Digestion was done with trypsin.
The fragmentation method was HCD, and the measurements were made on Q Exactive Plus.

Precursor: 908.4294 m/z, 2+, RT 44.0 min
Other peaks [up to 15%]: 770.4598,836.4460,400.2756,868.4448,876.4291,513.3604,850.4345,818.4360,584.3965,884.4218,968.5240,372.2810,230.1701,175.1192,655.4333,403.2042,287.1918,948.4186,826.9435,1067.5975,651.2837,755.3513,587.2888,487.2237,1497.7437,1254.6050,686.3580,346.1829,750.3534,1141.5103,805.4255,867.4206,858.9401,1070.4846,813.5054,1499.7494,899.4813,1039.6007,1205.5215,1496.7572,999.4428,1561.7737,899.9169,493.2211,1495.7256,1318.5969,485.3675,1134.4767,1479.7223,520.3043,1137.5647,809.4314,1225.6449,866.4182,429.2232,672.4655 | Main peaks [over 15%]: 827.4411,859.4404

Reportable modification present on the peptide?
Yes. Modification(s): a TMT 6/10/11-plex tag on the N-terminus, phosphorylation on S8 and oxidation on M12.

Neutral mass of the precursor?
That works out to 1814.844 Da: (m/z − 1.00728) × 2.

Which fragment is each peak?
175.1192 (y1); 346.1829 (y3); 493.2211 (y4); 651.2837 (y6); 750.3534 (y7); 287.1918 (b1); 400.2756 (b2); 513.3604 (b3); 584.3965 (b4); 655.4333 (b5); 770.4598 (b6); 429.2232 (y4-CH4SO); 587.2888 (y6-CH4SO); 686.3580 (y7-CH4SO); 948.4186 (y9-H3PO4); 1134.4767 (y11-H3PO4); 1205.5215 (y12-H3PO4); 1318.5969 (y13-H3PO4); 968.5240 (b8-H3PO4); 1067.5975 (b9-H3PO4); 372.2810 (a2); 485.3675 (a3); 859.4404 (precursor-H3PO4^2); 876.4291 (precursor-CH4SO^2); 899.9169 (precursor-NH3^2); 230.1701 (cleaved tag)

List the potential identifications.
[+229.1629]-GILAADES[+79.9663]VGTM[+15.9949]GNR (99%)